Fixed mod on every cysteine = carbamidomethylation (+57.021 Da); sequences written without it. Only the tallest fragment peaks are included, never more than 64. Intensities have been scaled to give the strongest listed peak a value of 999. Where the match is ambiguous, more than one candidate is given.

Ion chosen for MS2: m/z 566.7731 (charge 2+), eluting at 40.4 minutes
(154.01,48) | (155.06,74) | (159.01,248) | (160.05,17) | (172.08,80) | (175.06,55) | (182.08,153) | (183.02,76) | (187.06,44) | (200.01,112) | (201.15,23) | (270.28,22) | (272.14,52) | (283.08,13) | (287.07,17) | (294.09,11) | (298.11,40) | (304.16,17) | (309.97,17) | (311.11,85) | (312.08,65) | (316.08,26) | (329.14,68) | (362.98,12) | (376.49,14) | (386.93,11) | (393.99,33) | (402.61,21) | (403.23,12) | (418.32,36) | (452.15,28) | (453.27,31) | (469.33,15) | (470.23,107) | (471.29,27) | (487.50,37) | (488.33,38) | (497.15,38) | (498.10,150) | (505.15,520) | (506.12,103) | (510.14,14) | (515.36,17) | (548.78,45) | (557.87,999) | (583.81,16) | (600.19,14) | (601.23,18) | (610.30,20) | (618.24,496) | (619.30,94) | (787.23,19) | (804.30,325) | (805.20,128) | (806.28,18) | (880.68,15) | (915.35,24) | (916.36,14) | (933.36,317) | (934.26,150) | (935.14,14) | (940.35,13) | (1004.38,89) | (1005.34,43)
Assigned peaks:
- 175.06: y1 +R
- 505.15: y4 +SNE
- 618.24: y5 +I
- 804.30: y6 +W
- 402.61: y6²⁺
- 933.36: y7 +E
- 1004.38: y8 +A
- 200.01: b2 +QA
- 329.14: b3 +E
- 915.35: y7-H2O
- 182.08: b2-H2O
- 311.11: b3-H2O
- 497.15: b4-H2O
- 498.10: b4-NH3
- 610.30: b5-H2O
- 172.08: a2
- 557.87: prec-H2O²⁺
- 159.01: imm. W
- 506.12: y4+i
- 619.30: y5+i
- 805.20: y6+i
- 934.26: y7+i
- 1005.34: y8+i
Putative peptide: QAEWISNER (99%)
Modified residues: none | Elemental formula: C48H73N15O17 | Bond coverage: 6 of 8 | Protein: Uncharacterized protein (HMPREF0389_00864, D6GQ89) | Residues: 50-58

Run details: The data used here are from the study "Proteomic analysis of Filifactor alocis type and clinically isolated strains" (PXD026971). Sample species: Filifactor alocis. The sample: material: cells; medium: fastidious anaerobe agar; time: 3 days; extract: tryptic digest (PreOmics iST). Digest: trypsin. The fragmentation method was HCD, and the measurements were made on Orbitrap Fusion. MS2 resolution: low (0.5 m/z tolerance).